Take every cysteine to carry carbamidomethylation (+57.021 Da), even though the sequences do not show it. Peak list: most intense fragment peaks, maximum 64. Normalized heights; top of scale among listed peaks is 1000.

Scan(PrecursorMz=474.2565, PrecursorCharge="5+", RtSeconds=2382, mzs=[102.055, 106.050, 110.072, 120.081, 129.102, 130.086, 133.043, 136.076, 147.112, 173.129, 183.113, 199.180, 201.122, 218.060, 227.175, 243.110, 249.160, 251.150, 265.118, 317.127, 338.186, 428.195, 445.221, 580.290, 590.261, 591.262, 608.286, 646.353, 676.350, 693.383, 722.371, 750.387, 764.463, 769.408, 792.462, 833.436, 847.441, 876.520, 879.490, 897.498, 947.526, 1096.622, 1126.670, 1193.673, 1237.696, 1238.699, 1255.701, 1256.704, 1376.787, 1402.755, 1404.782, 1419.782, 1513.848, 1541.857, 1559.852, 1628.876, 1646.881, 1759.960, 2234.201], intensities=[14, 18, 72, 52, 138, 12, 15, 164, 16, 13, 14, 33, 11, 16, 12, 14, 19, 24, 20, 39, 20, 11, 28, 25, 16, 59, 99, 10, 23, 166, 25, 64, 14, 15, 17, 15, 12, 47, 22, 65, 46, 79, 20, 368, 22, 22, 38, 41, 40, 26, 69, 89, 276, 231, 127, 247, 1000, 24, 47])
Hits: {"CGVKYIPNRGPLDKWRALHS": "very strong"}
Mods: only the fixed ones
Formula: C106H167N33O27S
Theoretical neutral mass: 2366.2430 Da
Mass error: +1.3 ppm
Explained intensity: 46%
Backbone bonds with an ion: 10 of 19
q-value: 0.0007
Stretches of unproven order: C1-G2, P7-L12, W15-L18
Fragment assignments: 106.05 = y1; 110.07 = immonium H; 133.04 = a1; 136.08 = immonium Y; 218.06 = b2; 243.11 = y2; 251.15 = int LH; 317.13 = b3; 338.19 = y8+++; 428.20 = b4-NH3; 445.22 = b4; 580.29 = a5; 591.26 = b5-NH3; 608.29 = b5; 769.41 = y6; 879.49 = y7-H2O; 897.50 = y7; 1628.88 = y14-H2O; 1646.88 = y14; 1759.96 = y15

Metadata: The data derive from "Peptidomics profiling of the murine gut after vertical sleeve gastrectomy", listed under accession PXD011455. The sample was sourced from Mus musculus. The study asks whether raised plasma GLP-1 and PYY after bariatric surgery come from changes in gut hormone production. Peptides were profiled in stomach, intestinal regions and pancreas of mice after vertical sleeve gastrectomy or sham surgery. Recorded for this sample: extract: 80% acetonitrile supernatant, HLB solid phase extraction, reduced and alkylated peptides. Protease treatment was omitted before the peptides were measured. Analysis was carried out on Q Exactive.